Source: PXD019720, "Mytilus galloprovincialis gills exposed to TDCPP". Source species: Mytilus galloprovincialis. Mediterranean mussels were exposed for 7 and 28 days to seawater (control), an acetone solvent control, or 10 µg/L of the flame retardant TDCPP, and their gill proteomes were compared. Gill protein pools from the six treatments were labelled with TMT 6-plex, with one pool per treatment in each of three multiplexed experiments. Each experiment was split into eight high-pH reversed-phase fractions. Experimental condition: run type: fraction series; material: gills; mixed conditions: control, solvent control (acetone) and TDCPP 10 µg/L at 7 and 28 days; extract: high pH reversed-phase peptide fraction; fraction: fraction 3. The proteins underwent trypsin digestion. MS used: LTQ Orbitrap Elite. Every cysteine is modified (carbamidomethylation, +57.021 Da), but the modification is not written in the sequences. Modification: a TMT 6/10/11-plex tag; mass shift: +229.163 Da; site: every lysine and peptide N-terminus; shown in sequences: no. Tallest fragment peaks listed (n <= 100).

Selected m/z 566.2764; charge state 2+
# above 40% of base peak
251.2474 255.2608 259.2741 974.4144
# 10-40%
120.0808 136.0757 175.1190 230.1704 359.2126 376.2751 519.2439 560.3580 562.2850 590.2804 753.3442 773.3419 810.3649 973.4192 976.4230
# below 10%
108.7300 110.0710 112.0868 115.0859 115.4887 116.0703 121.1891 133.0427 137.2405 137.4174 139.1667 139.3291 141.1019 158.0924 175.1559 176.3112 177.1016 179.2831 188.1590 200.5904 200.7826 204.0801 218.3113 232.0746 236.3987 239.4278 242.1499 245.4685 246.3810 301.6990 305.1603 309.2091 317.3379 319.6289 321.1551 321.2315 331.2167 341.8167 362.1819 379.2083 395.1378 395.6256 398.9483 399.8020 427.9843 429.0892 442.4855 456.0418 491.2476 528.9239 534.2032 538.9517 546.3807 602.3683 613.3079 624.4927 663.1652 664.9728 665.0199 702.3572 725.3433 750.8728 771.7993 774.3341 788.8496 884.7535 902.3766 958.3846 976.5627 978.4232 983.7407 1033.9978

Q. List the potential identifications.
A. ECAYGFR [99%]

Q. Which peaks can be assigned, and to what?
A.
112.0868 → immonium R-17
120.0808 → immonium F
133.0427 → immonium C(cam)
136.0757 → immonium Y
158.0924 → y1-17
175.1190 → y1
230.1704 → whole tag
305.1603 → y2-17
331.2167 → a1
359.2126 → b1
362.1819 → y3-17
379.2083 → y3
395.1378 → int(CAY)
491.2476 → a2
519.2439 → b2
562.2850 → a3
590.2804 → b3
613.3079 → y5
753.3442 → b4
773.3419 → y6
810.3649 → b5